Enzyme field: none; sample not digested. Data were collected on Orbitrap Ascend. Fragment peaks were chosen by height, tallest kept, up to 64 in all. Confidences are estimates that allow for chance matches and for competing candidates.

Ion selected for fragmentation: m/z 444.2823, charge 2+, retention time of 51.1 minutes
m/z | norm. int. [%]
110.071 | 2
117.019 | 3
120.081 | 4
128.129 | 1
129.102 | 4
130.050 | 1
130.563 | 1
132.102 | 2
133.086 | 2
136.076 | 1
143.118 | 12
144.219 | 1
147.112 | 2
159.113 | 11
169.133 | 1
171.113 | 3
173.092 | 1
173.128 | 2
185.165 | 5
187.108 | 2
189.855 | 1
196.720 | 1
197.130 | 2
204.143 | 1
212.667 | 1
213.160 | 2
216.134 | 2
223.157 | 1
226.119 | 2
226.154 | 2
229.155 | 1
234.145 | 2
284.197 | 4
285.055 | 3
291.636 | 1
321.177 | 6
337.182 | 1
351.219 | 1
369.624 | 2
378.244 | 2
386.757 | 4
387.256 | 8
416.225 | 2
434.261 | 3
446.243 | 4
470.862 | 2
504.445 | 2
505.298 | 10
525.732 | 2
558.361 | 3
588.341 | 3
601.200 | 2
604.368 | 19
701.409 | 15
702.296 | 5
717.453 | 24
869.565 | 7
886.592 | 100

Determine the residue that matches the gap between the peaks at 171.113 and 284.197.
With a residue mass of 113.084, leucine or isoleucine (L/I) matches the gap of 113.084.

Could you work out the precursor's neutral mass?
That works out to 886.550 Da: (m/z − 1.00728) × 2.

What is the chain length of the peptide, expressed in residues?
Number of residues: 9.

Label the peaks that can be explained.
717.453 y7; 604.368 y6; 143.118 a2; 505.298 y5; 321.177 y3; 129.102 y1-H2O; 284.197 b3; 434.261 y4; 171.113 b2; 234.145 y2; 147.112 y1; 216.134 y2-H2O

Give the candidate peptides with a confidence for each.
AVIVALSSK, 99%

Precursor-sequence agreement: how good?
The deviation from the calculated m/z of 444.2817 is +1.4 ppm.

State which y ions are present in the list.
y1, y2, y3, y4, y5, y6 and y7.